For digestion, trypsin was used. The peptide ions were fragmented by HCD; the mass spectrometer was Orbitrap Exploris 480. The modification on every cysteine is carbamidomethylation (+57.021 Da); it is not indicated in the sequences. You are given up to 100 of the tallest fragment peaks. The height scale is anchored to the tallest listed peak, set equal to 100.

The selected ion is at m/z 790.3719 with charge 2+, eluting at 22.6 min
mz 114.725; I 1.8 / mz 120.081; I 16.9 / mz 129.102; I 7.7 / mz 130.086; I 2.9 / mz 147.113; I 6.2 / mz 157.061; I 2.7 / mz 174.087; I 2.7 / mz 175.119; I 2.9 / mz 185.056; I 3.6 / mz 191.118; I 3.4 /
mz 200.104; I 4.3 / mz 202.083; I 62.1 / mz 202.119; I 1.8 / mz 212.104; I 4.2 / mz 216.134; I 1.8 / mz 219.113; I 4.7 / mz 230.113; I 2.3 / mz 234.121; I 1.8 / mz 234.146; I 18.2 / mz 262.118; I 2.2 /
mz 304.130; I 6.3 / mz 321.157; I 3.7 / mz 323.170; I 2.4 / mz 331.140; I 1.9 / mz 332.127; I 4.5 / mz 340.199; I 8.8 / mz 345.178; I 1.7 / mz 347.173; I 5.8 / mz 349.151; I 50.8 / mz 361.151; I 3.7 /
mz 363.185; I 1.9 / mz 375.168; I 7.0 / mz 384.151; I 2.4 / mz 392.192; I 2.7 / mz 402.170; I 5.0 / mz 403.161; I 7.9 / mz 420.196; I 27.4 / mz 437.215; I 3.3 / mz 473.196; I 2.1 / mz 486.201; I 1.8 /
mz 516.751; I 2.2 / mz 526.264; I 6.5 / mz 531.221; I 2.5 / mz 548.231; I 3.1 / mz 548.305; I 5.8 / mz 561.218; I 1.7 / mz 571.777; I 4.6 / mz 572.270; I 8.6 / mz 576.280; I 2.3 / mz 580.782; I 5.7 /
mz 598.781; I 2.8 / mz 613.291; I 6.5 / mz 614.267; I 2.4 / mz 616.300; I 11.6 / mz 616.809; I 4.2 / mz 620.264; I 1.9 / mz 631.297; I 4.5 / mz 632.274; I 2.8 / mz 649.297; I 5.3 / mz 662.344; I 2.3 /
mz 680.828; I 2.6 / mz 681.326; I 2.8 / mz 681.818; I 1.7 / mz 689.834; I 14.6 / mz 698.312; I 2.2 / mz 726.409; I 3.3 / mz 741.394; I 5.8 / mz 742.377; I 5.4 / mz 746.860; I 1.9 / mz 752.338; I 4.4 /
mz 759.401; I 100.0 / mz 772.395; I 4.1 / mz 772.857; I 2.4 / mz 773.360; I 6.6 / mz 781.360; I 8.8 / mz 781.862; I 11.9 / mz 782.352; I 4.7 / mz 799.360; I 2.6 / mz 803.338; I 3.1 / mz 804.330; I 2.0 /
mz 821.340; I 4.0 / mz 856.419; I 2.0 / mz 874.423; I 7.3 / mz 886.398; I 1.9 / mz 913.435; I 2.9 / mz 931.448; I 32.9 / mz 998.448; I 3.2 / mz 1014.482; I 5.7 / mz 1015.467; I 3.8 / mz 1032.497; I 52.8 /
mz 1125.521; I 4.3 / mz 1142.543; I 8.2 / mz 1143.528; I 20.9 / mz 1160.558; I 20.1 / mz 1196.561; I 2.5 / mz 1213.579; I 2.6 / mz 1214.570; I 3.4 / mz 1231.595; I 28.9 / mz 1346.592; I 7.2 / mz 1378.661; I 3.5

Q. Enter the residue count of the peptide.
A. The peptide is 15 residues long.

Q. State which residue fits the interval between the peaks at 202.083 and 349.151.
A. The peaks are 147.068 apart, matching phenylalanine (F) with residue mass 147.068.

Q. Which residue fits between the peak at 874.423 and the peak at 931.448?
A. The peaks are 57.025 apart, matching glycine (G) with residue mass 57.021.

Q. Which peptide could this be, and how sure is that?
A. SNFAQTGDPNKGESK, 99%

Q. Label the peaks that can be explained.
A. 759.401 = y(7) | 202.083 = b(2) | 1032.497 = y(10) | 349.151 = b(3) | 931.448 = y(9) | 1231.595 = y(12) | 1160.558 = y(11) | 234.146 = y(2) | 120.081 = immonium F | 689.834 = y(13) 2+ | 781.862 = precursor-NH3 2+ | 616.300 = y(12) 2+ | 340.199 = internal PNK | 781.360 = precursor-H2O 2+ | 572.270 = y(11)-NH3 2+ | 403.161 = b(4)-NH3 | 129.102 = y(1)-H2O | 874.423 = y(8) | 1346.592 = b(13) | 613.291 = internal PNKGES | 526.264 = internal PNKGE | 147.113 = y(1) | 548.305 = y(5) | 741.394 = y(7)-H2O | 347.173 = internal FAQ | 1014.482 = y(10)-H2O | 580.782 = y(11) 2+ | 742.377 = y(7)-NH3 | 649.297 = b(6) | 219.113 = internal FA | 571.777 = y(11)-H2O 2+ | 332.127 = b(3)-NH3 | 200.104 = internal AQ | 212.104 = internal PN | 821.340 = b(8) | 1015.467 = y(10)-NH3 | 321.157 = a(3) | 185.056 = b(2)-NH3 | 1378.661 = y(13) | 191.118 = internal FA-CO | 1214.570 = y(12)-NH3 | 803.338 = b(8)-H2O | 130.086 = y(1)-NH3 | 913.435 = y(9)-H2O | 632.274 = b(6)-NH3 | 681.326 = y(13)-NH3 2+ | 174.087 = a(2) | 680.828 = y(13)-H2O 2+ | 1213.579 = y(12)-H2O | 531.221 = b(5)-NH3 | 384.151 = internal GDPN | 230.113 = internal QT | 662.344 = y(6) | 516.751 = y(10) 2+ | 262.118 = internal NF | 856.419 = y(8)-H2O | 746.860 = y(14) 2+ | 331.140 = b(3)-H2O | 363.185 = y(3) | 216.134 = y(2)-H2O | 202.119 = internal QT-CO | 345.178 = y(3)-H2O

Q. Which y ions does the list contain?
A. y1, y2, y3, y5, y6, y7, y8, y9, y10, y11, y12, y13 and y14.

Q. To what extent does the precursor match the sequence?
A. The deviation from the calculated m/z of 790.3710 is +1.2 ppm.